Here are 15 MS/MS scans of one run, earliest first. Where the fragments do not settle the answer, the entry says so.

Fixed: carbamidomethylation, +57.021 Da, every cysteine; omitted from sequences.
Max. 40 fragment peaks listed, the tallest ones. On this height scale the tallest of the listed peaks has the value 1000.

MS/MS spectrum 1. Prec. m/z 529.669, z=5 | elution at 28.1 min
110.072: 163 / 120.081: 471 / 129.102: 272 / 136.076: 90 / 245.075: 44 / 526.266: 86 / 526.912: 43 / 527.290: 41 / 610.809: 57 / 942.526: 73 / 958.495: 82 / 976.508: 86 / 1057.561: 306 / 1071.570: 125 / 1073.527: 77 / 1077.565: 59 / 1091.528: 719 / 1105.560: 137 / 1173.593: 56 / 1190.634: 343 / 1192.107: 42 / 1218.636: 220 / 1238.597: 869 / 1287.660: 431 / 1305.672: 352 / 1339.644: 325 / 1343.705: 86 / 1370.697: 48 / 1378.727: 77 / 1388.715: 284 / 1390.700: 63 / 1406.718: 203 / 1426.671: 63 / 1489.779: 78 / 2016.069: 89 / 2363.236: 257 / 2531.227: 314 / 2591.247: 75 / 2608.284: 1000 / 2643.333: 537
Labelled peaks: Imm-F 120.081, y2-H2O 245.075, precursor-NH3^5+ 526.266, b8 942.526, b9 1071.570, y9-H2O 1073.527, y9 1091.528, b10 1218.636, y10 1238.597, b11-H2O 1287.660, b11 1305.672, y11 1339.644, a12 1378.727, b12-H2O 1388.715, b12 1406.718, y12 1426.671, y21 2531.227
Possible peptides:
1. IARMKARDEFSTFGTRKEEKED (confidence 90%)
Backbone bonds with an ion: 7 of 21
Protein match: Calcium homeostasis endoplasmic reticulum protein (Cherp, Q8CGZ0)
Location: 915-936
Organism: Mus musculus
Measured neutral mass: 2643.309 Da
Stretches of unproven order: A2-D8, G14-D22

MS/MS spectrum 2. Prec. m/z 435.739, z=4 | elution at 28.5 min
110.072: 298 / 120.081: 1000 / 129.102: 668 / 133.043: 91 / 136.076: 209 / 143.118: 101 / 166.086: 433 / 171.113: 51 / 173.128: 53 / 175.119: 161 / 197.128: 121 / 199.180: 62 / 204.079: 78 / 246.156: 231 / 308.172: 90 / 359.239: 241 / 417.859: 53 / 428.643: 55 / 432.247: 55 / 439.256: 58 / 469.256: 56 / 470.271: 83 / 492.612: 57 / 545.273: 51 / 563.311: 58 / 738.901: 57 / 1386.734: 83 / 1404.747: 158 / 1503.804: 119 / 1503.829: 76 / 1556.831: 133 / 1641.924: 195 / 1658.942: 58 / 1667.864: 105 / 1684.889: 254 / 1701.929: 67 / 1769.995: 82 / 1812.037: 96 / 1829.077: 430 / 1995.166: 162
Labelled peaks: Imm-H 110.072, Imm-F 120.081, Imm-C(cam) 133.043, a2 143.118, y1 166.086, b2 171.113, b3 308.172, b12-H2O 1386.734, b12 1404.747, b13 1503.829, b14-H2O 1556.831
Possible peptides:
1. LGHLVHRKTCTTVAF (confidence 90%)
Backbone bonds with an ion: 5 of 14
Protein match: Large ribosomal subunit protein eL8 (Rpl7a, P12970)
Location: 190-204
Organism: Mus musculus
Measured neutral mass: 1738.927 Da
Stretches of unproven order: L1-G2, L4-T12

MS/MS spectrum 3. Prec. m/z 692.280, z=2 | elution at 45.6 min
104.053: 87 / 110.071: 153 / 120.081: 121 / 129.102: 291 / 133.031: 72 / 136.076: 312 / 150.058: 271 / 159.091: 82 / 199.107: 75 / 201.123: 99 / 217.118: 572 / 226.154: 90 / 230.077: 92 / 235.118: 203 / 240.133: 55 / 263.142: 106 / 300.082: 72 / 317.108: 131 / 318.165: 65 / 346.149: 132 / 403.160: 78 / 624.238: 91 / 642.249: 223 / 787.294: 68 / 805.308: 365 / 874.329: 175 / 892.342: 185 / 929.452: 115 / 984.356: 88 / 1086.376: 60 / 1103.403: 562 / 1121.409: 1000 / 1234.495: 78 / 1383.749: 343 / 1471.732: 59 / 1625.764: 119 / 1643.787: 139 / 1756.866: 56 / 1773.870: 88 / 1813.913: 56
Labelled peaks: Imm-M 104.053, Imm-H 110.071, Imm-Y 136.076, y1 150.058, int ND 230.077, b2 235.118, y2 263.142, int SND 317.108, b3-H2O 346.149, b6^2+ 403.160, b5-H2O 624.238, b5 642.249, b6-H2O 787.294, b6 805.308, b7-H2O 874.329, b7 892.342, b9-H2O 1103.403, b9 1121.409, b10 1234.495
Possible peptides:
1. HPEYDYSNDLM (confidence 98%)
Backbone bonds with an ion: 6 of 10
Measured neutral mass: 1382.545 Da
Stretches of unproven order: H1-P2, E3-D5, N8-D9

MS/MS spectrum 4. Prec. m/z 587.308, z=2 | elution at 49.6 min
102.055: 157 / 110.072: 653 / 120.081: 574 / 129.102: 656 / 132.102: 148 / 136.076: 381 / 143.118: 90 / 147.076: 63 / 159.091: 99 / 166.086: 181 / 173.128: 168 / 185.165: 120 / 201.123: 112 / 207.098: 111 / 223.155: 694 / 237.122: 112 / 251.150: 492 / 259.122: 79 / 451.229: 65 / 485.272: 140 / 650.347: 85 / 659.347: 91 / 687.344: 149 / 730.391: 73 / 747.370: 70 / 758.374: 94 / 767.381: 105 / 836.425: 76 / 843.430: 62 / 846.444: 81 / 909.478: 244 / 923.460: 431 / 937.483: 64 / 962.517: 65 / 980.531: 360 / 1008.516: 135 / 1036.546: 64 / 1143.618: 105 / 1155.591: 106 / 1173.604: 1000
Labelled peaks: Imm-H 110.072, Imm-F 120.081, Imm-W 159.091, y1 166.086, int IS-CO 173.128, int IS 201.123, a2 223.155, y2 237.122, b2 251.150, y6 650.347, b6 767.381, y7 836.425, y8 923.460, b8 937.483, a9 980.531, b9 1008.516, y9 1036.546, precursor 1173.604
Possible peptides:
1. HISWKDGLAF (confidence 98%)
Backbone bonds with an ion: 7 of 9
Protein match: Alpha-actinin-4 (Actn4, P57780)
Location: 190-199
Organism: Mus musculus
Measured neutral mass: 1172.601 Da
Stretches of unproven order: K5-D6, G7-L8

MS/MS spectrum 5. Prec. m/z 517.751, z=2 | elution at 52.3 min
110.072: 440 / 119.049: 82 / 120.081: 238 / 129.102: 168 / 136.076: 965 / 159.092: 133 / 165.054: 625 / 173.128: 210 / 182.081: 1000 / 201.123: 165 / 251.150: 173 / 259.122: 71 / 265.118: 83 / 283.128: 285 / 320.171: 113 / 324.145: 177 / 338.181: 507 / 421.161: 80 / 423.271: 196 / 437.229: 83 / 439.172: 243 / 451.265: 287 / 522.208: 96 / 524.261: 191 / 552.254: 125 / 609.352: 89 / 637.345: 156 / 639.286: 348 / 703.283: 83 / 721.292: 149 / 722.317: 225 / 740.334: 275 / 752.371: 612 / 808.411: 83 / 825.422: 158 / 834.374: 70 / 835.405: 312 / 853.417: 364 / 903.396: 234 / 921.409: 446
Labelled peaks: Imm-H 110.072, Imm-Y 136.076, Imm-W 159.092, a2 173.128, y1 182.081, b2 201.123, int LH 251.150, y2-H2O 265.118, y2 283.128, int SLH-H2O 320.171, int HW 324.145, int SLH 338.181, a4 423.271, int LHW 437.229, int HWD 439.172, b4 451.265, int SLHW 524.261, int LHWD 552.254, a5 609.352, b5 637.345, y5-H2O 703.283, y5 721.292, b6 752.371, a7 825.422, y6 834.374, b7-H2O 835.405, b7 853.417, y7-H2O 903.396, y7 921.409
Possible peptides:
1. ISLHWDTY (confidence 99%)
Backbone bonds with an ion: 7 of 7
Protein match: Zymogen granule membrane protein 16 (Zg16, Q8K0C5)
Location: 153-160
Organism: Mus musculus
Measured neutral mass: 1033.487 Da
Stretches of unproven order: none

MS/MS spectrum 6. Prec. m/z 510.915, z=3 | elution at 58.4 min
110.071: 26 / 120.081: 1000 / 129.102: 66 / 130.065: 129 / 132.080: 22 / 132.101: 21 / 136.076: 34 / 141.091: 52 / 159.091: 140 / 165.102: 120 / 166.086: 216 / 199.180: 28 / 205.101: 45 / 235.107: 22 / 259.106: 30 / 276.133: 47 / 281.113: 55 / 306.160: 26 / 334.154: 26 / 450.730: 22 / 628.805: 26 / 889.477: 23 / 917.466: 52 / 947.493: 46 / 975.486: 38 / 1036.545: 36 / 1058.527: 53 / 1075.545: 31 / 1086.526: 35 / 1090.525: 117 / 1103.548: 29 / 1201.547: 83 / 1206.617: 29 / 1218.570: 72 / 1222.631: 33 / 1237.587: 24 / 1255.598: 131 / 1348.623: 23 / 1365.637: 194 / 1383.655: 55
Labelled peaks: Imm-F 120.081, Imm-W 159.091, y1 166.086, b2-NH3 259.106, b2 276.133, y2 281.113, int WF-CO 306.160, int WF 334.154, b7-NH3^2+ 450.730, a7 889.477, b7 917.466, y9-H2O 1237.587, y9 1255.598, b10-NH3 1348.623, b10 1365.637, y10 1383.655
Possible peptides:
1. FQGNRKWFWDF (confidence 90%)
Backbone bonds with an ion: 5 of 10
Measured neutral mass: 1529.723 Da
Stretches of unproven order: G3-W7, F8-W9

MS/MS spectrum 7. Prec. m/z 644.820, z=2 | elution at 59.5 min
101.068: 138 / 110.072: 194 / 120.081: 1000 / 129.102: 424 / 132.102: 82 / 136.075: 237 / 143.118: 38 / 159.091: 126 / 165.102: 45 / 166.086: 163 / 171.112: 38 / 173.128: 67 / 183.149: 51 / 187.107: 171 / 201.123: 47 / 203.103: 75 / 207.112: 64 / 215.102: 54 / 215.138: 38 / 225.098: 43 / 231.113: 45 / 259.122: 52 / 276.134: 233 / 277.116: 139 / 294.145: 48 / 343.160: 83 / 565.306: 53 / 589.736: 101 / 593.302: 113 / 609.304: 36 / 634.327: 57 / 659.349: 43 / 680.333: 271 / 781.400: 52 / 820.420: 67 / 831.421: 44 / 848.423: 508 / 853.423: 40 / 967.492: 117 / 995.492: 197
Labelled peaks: Imm-H 110.072, Imm-F 120.081, y1 166.086, a2 187.107, b2 215.102, int HS 225.098, y2-H2O 276.134, y2-NH3 277.116, y2 294.145, b3 343.160, a5 565.306, b5 593.302, y5 609.304, b6 680.333, b8 848.423, a9 967.492, b9 995.492
Possible peptides:
1. DVQLHSPAFQF (confidence 98%)
Backbone bonds with an ion: 7 of 10
Protein match: Clusterin (Clu, Q06890)
Location: 258-268
Organism: Mus musculus
Measured neutral mass: 1287.625 Da
Stretches of unproven order: D1-V2, L4-H5, P7-A8

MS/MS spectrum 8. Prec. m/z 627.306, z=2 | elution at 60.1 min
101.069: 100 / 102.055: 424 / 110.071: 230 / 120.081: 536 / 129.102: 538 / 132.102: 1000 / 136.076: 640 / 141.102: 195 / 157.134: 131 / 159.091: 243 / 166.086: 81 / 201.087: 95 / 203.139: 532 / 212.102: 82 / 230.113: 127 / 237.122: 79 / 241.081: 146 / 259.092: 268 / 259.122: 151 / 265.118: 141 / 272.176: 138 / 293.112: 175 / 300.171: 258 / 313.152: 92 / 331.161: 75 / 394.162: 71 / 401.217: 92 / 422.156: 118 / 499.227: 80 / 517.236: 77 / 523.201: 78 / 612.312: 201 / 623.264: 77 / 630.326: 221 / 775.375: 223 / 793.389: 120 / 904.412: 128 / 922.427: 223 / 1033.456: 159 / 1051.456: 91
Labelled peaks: Imm-Q 101.069, Imm-E 102.055, y1 132.102, Imm-Y 136.076, Imm-W 159.091, int EA 201.087, y2 203.139, int TQ-H2O 212.102, int TQ 230.113, int TY-CO 237.122, int EE-H2O 241.081, int EE 259.092, int TY 265.118, a2 272.176, int YE 293.112, b2 300.171, int TQT-H2O 313.152, int TQT 331.161, int TYE 394.162, b3 401.217, int YEE 422.156, int TYEE 523.201, b5-H2O 612.312, b5 630.326, b6-H2O 775.375, b6 793.389, b7-H2O 904.412, b7 922.427, b8-H2O 1033.456
Possible peptides:
1. IWTQTYEEAL (confidence 99%)
Backbone bonds with an ion: 7 of 9
Protein match: Anterior gradient protein 2 homolog (Agr2, O88312)
Location: 53-62
Organism: Mus musculus
Measured neutral mass: 1252.597 Da
Stretches of unproven order: I1-W2, Q4-T5

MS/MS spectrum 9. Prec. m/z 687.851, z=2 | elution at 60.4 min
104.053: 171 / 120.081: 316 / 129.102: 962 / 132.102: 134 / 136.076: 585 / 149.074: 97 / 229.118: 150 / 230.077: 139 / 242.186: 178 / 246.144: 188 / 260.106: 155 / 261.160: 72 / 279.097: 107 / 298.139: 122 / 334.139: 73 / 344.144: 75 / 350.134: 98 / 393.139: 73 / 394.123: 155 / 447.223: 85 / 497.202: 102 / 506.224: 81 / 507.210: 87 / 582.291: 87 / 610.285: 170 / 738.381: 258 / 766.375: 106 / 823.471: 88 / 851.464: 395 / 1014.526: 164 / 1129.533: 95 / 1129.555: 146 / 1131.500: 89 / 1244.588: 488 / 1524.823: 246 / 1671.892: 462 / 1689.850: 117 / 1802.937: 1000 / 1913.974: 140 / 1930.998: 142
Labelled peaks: Imm-F 120.081, y1 132.102, Imm-Y 136.076, y2-NH3 229.118, b2 242.186, y2 246.144, int GEF 334.139, y3-NH3 344.144, int YGE 350.134, int YDN 393.139, int GEFL 447.223, int YGEF 497.202, y4-H2O 506.224, y4-NH3 507.210, b6 738.381, y6-H2O 766.375, a7 823.471, b7 851.464, b8 1014.526, b9 1129.555, y10-NH3 1244.588
Possible peptides:
1. IKYGEFLYDNL (confidence 98%)
Backbone bonds with an ion: 6 of 10
Protein match: Dolichyl-diphosphooligosaccharide--protein glycosyltransferase 48 kDa subunit (Ddost, O54734)
Location: 72-82
Organism: Mus musculus
Measured neutral mass: 1373.687 Da
Stretches of unproven order: I1-K2, Y3-F6

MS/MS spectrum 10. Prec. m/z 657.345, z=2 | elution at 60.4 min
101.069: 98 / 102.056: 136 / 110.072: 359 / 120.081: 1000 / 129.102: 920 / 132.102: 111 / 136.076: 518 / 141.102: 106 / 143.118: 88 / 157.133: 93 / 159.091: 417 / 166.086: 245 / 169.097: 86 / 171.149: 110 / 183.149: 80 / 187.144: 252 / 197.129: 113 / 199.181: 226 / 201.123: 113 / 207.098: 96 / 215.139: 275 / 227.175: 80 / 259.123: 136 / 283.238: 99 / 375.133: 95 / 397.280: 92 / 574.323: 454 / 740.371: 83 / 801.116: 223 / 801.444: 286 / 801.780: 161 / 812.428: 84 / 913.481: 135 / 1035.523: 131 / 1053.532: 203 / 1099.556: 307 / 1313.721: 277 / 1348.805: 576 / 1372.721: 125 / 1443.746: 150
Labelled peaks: Imm-H 110.072, Imm-F 120.081, Imm-W 159.091, y1 166.086, a2 187.144, b2-H2O 197.129, b2 215.139, y5 574.323, b6 740.371, y7 812.428, y8 913.481, b9 1035.523, y9 1099.556
Possible peptides:
1. ITWTTHPPTIF (confidence 90%)
Backbone bonds with an ion: 6 of 10
Protein match: Calcium-activated chloride channel regulator 1 (Clca1, Q9D7Z6)
Location: 521-531
Organism: Mus musculus
Measured neutral mass: 1312.675 Da
Stretches of unproven order: I1-T2, T5-H6, P7-T9

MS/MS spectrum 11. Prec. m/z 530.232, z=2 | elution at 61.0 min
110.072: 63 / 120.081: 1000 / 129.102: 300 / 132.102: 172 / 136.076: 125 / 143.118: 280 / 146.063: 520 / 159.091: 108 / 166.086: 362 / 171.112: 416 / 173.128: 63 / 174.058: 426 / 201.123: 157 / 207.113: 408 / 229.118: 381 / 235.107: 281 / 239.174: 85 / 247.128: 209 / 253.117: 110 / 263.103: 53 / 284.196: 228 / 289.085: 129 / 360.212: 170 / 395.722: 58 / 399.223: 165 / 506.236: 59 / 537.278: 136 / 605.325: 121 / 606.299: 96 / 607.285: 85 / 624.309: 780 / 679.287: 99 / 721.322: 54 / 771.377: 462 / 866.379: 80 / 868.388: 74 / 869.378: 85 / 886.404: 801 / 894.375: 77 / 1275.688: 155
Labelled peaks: Imm-F 120.081, a1 146.063, y1 166.086, b1 174.058, y2-H2O 235.107, y2 253.117, int DF 263.103, b2 289.085, int DFSR 506.236, y4 537.278, y5-H2O 606.299, y5-NH3 607.285, y5 624.309, b5 679.287, y6 771.377, a7 866.379, y7-H2O 868.388, y7-NH3 869.378, y7 886.404, b7 894.375
Possible peptides:
1. (+42.01)-MDFSRQSF (confidence 99%)
Backbone bonds with an ion: 7 of 7
Protein match: Keratin, type I cytoskeletal 20 (Krt20, Q9D312)
Location: 1-8
Organism: Mus musculus
Measured neutral mass: 1058.449 Da
Stretches of unproven order: none

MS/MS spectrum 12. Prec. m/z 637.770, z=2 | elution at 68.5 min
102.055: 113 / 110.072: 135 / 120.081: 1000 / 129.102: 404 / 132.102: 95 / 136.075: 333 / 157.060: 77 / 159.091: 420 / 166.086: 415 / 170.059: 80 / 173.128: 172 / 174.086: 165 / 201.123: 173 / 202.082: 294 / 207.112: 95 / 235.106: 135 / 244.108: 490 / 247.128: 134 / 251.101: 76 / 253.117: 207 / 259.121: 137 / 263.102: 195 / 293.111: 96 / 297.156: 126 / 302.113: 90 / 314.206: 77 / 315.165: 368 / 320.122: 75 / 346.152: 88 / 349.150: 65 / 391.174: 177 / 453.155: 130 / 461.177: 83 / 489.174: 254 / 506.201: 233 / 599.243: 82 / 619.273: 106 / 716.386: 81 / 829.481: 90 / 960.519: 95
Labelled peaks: Imm-E 102.055, Imm-F 120.081, Imm-Y 136.075, Imm-W 159.091, y1 166.086, int SL-CO 173.128, a2 174.086, int SL 201.123, b2 202.082, y2-H2O 235.106, y2 253.117, int YE 293.111, b3-H2O 297.156, int WD 302.113, b3 315.165, y3-H2O 349.150, b5-NH3 599.243
Possible peptides:
1. NSLWDYENSF (confidence 80%)
Measured neutral mass: 1273.525 Da

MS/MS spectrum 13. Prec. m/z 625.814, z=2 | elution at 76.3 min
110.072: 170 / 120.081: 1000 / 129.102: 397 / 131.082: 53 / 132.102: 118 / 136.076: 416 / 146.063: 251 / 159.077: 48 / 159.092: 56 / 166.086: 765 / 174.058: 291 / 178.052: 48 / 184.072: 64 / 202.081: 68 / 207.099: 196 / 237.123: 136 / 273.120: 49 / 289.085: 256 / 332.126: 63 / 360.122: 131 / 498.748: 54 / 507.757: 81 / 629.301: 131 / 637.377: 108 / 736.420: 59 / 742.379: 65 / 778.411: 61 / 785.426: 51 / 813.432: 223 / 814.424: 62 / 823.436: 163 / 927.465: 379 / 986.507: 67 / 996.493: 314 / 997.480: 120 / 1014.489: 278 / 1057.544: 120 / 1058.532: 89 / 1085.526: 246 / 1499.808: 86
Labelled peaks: Imm-F 120.081, int SA-CO 131.082, a1 146.063, int SA 159.077, y1 166.086, b1 174.058, int NS-H2O 184.072, int NS 202.081, y2 237.123, int ANS 273.120, b2 289.085, a3 332.126, b3 360.122, b9-H2O^2+ 498.748, b9^2+ 507.757, b5 629.301, b6 742.379, y7 778.411, a7 785.426, b7 813.432, b8 927.465, a9 986.507, b9-H2O 996.493, b9-NH3 997.480, b9 1014.489, a10 1057.544, b10 1085.526
Possible peptides:
1. (+42.01)-MDALRLANSAF (confidence 99%)
Backbone bonds with an ion: 10 of 10
Protein match: Serpin B5 (Serpinb5, P70124)
Location: 1-11
Organism: Mus musculus
Measured neutral mass: 1249.613 Da
Stretches of unproven order: none

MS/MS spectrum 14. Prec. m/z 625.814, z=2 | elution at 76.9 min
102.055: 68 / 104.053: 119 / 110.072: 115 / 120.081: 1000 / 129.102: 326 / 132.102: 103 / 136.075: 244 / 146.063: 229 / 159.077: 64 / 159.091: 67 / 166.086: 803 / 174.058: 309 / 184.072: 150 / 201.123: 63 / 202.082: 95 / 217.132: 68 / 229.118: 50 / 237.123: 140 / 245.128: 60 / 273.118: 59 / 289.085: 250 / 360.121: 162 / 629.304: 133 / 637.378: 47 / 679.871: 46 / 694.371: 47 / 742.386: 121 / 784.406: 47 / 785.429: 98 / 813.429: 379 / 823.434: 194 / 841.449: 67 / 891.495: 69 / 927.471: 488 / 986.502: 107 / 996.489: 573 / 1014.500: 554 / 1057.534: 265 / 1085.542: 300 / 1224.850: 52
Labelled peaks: Imm-M 104.053, Imm-F 120.081, a1 146.063, int SA 159.077, y1 166.086, b1 174.058, int NS-H2O 184.072, int NS 202.082, y2 237.123, int ANS 273.118, b2 289.085, b3 360.121, b5 629.304, b6 742.386, a7 785.429, b7 813.429, y8 891.495, b8 927.471, a9 986.502, b9-H2O 996.489, b9 1014.500, b10 1085.542
Possible peptides:
1. (+42.01)-MDALRLANSAF (confidence 99%)
Backbone bonds with an ion: 9 of 10
Protein match: Serpin B5 (Serpinb5, P70124)
Location: 1-11
Organism: Mus musculus
Measured neutral mass: 1249.613 Da
Stretches of unproven order: L4-R5

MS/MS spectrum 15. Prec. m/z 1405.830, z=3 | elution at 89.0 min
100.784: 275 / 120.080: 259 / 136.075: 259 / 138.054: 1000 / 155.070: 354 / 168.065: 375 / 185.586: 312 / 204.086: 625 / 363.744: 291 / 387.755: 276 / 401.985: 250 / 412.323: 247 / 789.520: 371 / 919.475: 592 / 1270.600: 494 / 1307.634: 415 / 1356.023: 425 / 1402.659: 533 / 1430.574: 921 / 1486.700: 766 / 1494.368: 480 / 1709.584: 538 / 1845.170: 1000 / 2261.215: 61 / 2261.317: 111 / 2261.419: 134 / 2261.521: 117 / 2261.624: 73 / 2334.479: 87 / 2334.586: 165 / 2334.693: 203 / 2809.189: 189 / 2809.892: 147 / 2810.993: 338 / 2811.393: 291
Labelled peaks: none
Possible peptides: no peptide assigned
Measured neutral mass: 4214.468 Da

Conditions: Derived from Mus musculus. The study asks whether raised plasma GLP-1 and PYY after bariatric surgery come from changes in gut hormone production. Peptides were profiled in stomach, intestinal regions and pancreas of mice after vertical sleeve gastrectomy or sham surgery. Conditions of this sample: extract: 80% acetonitrile supernatant, HLB solid phase extraction, reduced and alkylated peptides. Undigested sample; no protease applied. Acquired on Q Exactive.